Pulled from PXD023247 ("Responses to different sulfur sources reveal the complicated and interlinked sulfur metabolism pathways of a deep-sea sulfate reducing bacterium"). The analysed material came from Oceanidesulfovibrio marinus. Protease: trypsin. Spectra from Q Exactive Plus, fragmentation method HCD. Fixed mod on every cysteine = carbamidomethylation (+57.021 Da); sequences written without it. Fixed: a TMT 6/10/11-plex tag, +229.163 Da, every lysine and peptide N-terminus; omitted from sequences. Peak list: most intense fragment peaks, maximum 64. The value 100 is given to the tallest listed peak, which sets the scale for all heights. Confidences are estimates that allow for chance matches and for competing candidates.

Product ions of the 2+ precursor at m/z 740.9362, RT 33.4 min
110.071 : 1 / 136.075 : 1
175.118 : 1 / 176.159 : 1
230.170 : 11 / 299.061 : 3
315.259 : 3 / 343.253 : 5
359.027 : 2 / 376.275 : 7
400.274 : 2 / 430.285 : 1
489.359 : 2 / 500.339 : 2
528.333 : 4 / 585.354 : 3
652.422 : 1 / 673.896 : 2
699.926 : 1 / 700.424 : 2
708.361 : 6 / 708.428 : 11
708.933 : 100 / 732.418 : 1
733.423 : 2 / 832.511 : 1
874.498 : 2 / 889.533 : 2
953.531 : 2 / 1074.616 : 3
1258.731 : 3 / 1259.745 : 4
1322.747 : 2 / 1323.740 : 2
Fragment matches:
708.933,precursor-CH4SO++
230.170,tag ion
376.275,y1
343.253,b1
528.333,b3
585.354,b4
315.259,a1
1074.616,y8-CH4SO
889.533,y6-CH4SO
500.339,a3
489.359,y2
953.531,y6
400.274,b2
832.511,y5-CH4SO
136.075,Y immonium
652.422,y3
732.418,precursor-NH3++
Best match: LGQGPM(ox)YLK - 0.99
Modifications: oxidation on M6
Elemental formula: C62[13C]8H115N13[15N]2O17S
Mass error: +3.6 ppm
Explained intensity: 76%
Backbone bonds with an ion: 7 of 8
Protein match: Helix-turn-helix transcriptional regulator (DQK91_01655, A0A6P1ZLK0)
Residues: 64-72
Protein's organism: Oceanidesulfovibrio marinus
Residues the ladder does not order: P5-M6